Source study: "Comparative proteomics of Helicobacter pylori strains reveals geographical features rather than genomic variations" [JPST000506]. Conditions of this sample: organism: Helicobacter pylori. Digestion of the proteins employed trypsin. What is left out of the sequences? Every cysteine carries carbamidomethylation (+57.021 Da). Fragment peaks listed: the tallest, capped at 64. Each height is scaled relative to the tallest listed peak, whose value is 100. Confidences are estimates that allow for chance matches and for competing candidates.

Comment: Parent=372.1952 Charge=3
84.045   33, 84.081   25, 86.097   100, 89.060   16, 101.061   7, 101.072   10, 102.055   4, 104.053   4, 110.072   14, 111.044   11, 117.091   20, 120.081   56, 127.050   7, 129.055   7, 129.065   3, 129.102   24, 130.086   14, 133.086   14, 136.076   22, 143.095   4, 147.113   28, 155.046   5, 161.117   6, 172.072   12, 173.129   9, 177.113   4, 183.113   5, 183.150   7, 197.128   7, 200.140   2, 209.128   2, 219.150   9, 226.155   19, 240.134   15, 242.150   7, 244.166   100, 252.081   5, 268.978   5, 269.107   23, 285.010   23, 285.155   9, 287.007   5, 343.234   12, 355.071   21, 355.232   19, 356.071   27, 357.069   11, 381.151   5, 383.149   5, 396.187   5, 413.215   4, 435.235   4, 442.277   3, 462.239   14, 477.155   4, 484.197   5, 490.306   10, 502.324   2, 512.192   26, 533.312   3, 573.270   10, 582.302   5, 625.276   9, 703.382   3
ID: MHGGEIFVPK [0.99]
Precursor mass error: -0.3 ppm; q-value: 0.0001; Protein: UDP-N-acetylglucosamine 4,6-dehydratase (inverting) (pseB, O25511); Residues: 224-233
Fragment assignments:
immonium E-H2O: 84.045
immonium K-NH3: 84.081
immonium L/I: 86.097
immonium E: 102.055
immonium M: 104.053
immonium H: 110.072
immonium F: 120.081
y1-H2O: 129.102
y1-NH3: 130.086
y1: 147.113
internal VP: 197.128
y2-H2O: 226.155
y2: 244.166
b2: 269.107
y3: 343.234
internal HGGE: 381.151
b4: 383.149
a5: 484.197
y4: 490.306
b5: 512.192
b6: 625.276